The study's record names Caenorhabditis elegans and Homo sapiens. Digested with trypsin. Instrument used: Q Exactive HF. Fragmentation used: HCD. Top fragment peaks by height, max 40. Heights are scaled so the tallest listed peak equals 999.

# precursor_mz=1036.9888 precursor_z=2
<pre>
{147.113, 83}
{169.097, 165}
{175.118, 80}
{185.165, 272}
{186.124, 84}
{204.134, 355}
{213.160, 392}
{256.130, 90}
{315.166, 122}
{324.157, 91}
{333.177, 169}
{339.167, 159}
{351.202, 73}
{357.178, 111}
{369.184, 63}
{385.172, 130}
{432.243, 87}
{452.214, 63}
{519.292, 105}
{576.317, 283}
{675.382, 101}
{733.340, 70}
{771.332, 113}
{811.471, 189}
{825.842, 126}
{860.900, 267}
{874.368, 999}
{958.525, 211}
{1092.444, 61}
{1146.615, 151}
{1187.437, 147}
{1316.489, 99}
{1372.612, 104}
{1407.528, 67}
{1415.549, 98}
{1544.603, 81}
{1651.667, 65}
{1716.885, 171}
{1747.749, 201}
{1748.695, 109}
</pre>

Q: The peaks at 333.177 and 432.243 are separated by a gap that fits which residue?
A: gap=99.066; residue=valine (V); residue mass=99.068

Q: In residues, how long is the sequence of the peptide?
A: The peptide has 19 residues.

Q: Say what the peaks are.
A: y1 +K 147.113, y2 +G 204.134, y3 +E 333.177, y4 +V 432.243, y7 +GDE 733.340, y15^2+ 825.842, y16^2+ +P 874.368, b2 +VI 213.160, y2-H2O 186.124, y3-H2O 315.166, a2 185.165, internal PPE 324.157, internal PPEQ 452.214

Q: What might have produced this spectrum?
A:
1) VIIPPEQGFDEDGDEVEGK: 99%

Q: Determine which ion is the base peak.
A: The peak at m/z 874.368 belongs to y16^2+, i.e. the last 16 residues (PPEQGFDEDGDEVEGK), charge 2+.

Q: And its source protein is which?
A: peptidylprolyl isomerase (fkb-3, O16309, Caenorhabditis elegans), residues 102 to 120.

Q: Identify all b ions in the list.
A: b2.

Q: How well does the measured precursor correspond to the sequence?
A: Since the calculated m/z is 1036.9866, the error works out to +2.1 ppm.